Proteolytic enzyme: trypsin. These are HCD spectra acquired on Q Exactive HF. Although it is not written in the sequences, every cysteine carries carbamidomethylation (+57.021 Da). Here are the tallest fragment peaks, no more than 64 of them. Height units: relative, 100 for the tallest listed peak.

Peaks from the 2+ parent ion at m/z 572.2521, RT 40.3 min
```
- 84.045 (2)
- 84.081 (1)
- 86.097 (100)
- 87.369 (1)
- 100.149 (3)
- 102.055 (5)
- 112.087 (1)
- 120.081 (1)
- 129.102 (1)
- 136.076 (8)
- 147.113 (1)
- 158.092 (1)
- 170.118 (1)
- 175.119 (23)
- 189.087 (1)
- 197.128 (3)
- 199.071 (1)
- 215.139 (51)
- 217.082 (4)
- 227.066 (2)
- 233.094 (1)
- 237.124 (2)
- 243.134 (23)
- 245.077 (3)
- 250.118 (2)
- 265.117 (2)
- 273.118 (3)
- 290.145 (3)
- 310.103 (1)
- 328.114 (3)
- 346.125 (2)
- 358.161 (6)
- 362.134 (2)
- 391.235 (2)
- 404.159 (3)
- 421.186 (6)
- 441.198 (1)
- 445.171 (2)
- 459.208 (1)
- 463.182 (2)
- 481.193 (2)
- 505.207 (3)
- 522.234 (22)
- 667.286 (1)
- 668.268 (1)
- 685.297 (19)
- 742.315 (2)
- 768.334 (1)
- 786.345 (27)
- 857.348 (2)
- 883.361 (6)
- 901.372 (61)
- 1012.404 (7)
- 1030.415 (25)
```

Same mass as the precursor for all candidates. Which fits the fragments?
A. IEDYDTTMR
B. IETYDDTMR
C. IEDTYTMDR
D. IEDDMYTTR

(C)

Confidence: very strong, 99%
Matched peaks: 175.119 y1; 290.145 y2; 421.186 y3; 522.234 y4; 685.297 y5; 786.345 y6; 901.372 y7; 1030.415 y8; 243.134 b2; 358.161 b3; 459.208 b4; 158.092 y1-NH3; 273.118 y2-NH3; 404.159 y3-NH3; 505.207 y4-NH3; 667.286 y5-H2O; 668.268 y5-NH3; 768.334 y6-H2O; 883.361 y7-H2O; 1012.404 y8-H2O; 441.198 b4-H2O; 215.139 a2; 189.087 DT-CO internal; 199.071 DT-H2O internal; 217.082 DT internal; 227.066 ED-H2O internal; 233.094 TM internal; 237.124 TY-CO internal; 245.077 ED internal; 265.117 TY internal; 328.114 EDT-H2O internal; 346.125 EDT internal; 481.193 DTYT internal; 84.045 imm(E-H2O); 86.097 imm(L/I); 102.055 imm(E); 112.087 imm(R-NH3); 136.076 imm(Y)